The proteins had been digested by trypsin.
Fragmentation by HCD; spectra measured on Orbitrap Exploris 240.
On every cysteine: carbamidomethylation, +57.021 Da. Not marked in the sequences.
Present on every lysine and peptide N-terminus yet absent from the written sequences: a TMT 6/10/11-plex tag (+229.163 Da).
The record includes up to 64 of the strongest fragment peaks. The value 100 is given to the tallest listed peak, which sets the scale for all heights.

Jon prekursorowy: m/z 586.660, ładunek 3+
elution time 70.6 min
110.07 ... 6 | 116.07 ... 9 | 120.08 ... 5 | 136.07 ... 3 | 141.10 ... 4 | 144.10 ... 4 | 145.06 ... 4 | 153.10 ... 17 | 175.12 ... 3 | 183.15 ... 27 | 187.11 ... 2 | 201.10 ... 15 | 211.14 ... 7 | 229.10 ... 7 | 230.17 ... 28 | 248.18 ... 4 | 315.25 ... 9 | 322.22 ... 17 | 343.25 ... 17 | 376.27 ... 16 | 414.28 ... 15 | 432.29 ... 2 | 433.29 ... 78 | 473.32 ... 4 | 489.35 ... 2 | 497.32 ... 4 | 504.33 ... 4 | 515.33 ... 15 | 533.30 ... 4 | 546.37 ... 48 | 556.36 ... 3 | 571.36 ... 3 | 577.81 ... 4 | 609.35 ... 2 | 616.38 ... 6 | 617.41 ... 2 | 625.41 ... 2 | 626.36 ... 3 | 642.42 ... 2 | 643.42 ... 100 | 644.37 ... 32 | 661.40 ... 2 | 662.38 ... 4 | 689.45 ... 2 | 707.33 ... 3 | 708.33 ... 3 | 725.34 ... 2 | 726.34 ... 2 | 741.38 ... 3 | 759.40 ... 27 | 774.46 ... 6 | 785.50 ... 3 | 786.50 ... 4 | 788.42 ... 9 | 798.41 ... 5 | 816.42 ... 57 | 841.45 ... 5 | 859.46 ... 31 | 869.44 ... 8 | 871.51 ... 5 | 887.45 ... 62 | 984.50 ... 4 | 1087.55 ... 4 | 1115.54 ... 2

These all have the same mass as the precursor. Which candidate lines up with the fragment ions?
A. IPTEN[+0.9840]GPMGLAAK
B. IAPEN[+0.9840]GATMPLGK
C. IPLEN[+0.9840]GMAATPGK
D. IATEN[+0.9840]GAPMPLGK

Option D, IATEN[+0.9840]GAPMPLGK. Matching b and y ions: 2 for A, 10 for B, 3 for C and 16 for D.

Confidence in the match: 99%
Peak assignments:
* 376.27 = y1+
* 433.29 = y2+
* 546.37 = y3+
* 643.42 = y4+
* 322.22 = y4++
* 774.46 = y5+
* 871.51 = y6+
* 343.25 = b1+
* 414.28 = b2+
* 515.33 = b3+
* 644.37 = b4+
* 759.40 = b5+
* 816.42 = b6+
* 887.45 = b7+
* 984.50 = b8+
* 1115.54 = b9+
* 625.41 = y4-H2O+
* 497.32 = b3-H2O+
* 626.36 = b4-H2O+
* 741.38 = b5-H2O+
* 798.41 = b6-H2O+
* 869.44 = b7-H2O+
* 315.25 = a1+
* 616.38 = a4+
* 788.42 = a6+
* 859.46 = a7+
* 1087.55 = a9+
* 183.15 = internal PL-CO
* 201.10 = internal PM-CO
* 211.14 = internal PL
* 229.10 = internal PM
* 230.17 = tag ion